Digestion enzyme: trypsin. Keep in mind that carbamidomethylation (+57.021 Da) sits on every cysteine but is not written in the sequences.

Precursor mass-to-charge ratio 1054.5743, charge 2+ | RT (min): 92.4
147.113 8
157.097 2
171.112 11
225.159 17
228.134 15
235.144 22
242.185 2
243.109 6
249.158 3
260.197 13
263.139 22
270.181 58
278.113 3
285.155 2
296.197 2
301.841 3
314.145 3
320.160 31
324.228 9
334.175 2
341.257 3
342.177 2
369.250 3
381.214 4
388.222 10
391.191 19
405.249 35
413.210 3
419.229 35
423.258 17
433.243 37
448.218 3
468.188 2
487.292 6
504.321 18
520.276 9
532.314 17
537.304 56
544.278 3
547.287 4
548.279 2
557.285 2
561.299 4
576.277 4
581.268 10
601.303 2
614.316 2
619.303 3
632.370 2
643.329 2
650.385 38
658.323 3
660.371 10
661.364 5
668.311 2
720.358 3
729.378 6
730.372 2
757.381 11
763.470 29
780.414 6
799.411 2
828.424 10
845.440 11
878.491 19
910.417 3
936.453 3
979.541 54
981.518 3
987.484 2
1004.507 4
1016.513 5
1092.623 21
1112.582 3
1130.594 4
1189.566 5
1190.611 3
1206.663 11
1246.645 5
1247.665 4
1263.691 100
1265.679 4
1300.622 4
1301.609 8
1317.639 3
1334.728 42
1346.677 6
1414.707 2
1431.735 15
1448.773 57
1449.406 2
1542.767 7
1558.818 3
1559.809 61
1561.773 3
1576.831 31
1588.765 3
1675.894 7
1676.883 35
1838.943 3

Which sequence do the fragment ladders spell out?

Precursor: m/z 1054.5743; charge: 2+; neutral mass: 2107.134 Da.

Reading the y ions from the C-terminus, with water plus a proton (19.018) as the start:
y1 147.113: +128.095 = K
y2 260.197: +113.084 = L/I
y3 423.258: +163.061 = Y
y4 537.304: +114.046 = N
y5 650.385: +113.081 = L/I
y6 763.470: +113.085 = L/I
y7 878.491: +115.021 = D
y8 979.541: +101.050 = T
y9 1092.623: +113.082 = L/I
y10 1206.663: +114.040 = N
y11 1263.691: +57.028 = G
y12 1334.728: +71.037 = A
y13 1448.773: +114.045 = N
y14 1576.831: +128.058 = Q
y15 1675.894: +99.063 = V
y16 1838.943: +163.049 = Y
From the last y ion to the intact peptide (MH+): 269.20 = a gap that fits L/I + R (order open)

b-ion series, N-terminus onward, starting at 1.007 (a proton):
b2 171.112: +170.105 = a gap that fits A + V, or G + L/I (order open)
b3 270.181: +99.069 = V
b4 433.243: +163.062 = Y
b5 532.314: +99.071 = V
b6 660.371: +128.057 = Q
b8 845.440: +185.069 = a gap that fits A + N, or G + Q (order open)
b10 1016.513: +171.073 = a gap that fits G + N (order open)

Result: (170.105 Da)VYVQNAGNLTDLLNYLK, incomplete where a mass is shown. Any L could be I.

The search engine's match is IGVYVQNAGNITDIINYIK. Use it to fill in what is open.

170.105: IG, 170.106 by calculation
Calculated mass 2107.131 Da; observed 2107.134 Da.

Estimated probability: 0.99
Peak annotations:
y1 147.11
y2 260.20
y3 423.26
y4 537.30
y5 650.39
y6 763.47
y7 878.49
y8 979.54
y9 1092.62
y10 1206.66
y11 1263.69
y12 1334.73
y13 1448.77
y14 1576.83
y15 1675.89
y16 1838.94
b2 171.11
b3 270.18
b4 433.24
b5 532.31
b6 660.37
b8 845.44
b10 1016.51
y3-18 405.25
y4-17 520.28
y13-17 1431.74
y14-18 1558.82
y14-17 1559.81
y14-17^2 780.41
b7-17 757.38
b8-17 828.42
b11-17 1112.58
a3 242.19
a5 504.32
internal-GV 157.10
internal-VQ 228.13
internal-VY-28 235.14
internal-QN 243.11
internal-VY 263.14
internal-NY 278.11
internal-GNI 285.16
internal-QNA 314.15
internal-GVY 320.16
internal-VQN 342.18
internal-VQNA 413.21
internal-GVYV 419.23